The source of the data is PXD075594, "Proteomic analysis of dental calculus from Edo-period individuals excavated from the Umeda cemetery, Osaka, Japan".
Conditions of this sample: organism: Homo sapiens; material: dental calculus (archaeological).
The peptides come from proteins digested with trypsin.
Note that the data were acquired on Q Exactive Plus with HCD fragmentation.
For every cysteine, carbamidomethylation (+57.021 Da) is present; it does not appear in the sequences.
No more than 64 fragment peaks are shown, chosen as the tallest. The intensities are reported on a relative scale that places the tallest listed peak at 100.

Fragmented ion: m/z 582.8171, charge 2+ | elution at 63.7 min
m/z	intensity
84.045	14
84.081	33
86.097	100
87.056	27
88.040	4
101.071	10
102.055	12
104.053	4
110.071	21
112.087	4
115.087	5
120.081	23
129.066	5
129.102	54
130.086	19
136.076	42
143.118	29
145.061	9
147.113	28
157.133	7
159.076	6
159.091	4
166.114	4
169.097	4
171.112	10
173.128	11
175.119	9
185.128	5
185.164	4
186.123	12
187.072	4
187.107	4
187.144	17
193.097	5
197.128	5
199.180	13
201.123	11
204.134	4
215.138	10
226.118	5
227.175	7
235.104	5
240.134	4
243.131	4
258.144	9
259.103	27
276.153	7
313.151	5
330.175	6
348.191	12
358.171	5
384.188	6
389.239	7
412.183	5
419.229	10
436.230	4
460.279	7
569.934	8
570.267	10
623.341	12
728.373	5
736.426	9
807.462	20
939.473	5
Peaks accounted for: 147.113 is y1 | 276.153 is y2 | 389.239 is y3 | 460.279 is y4 | 623.341 is y5 | 736.426 is y6 | 807.462 is y7 | 145.061 is b2 | 259.103 is b3 | 358.171 is b4 | 129.102 is y1-H2O | 130.086 is y1-NH3 | 258.144 is y2-H2O | 412.183 is b5-NH3 | 330.175 is a4 | 348.191 is int AIY | 419.229 is int AIYA | 84.045 is imm. E-H2O | 84.081 is imm. K-NH3 | 86.097 is imm. L/I | 87.056 is imm. N | 102.055 is imm. E | 136.076 is imm. Y
Best candidate: SGNVAIYAIEK
Est. probability: 0.99
Modifications: none
Chemical formula: C52H85N13O17
Share of listed intensity explained: 60%
Observed mass: 1163.620 Da
Termini: one end was not made by the enzyme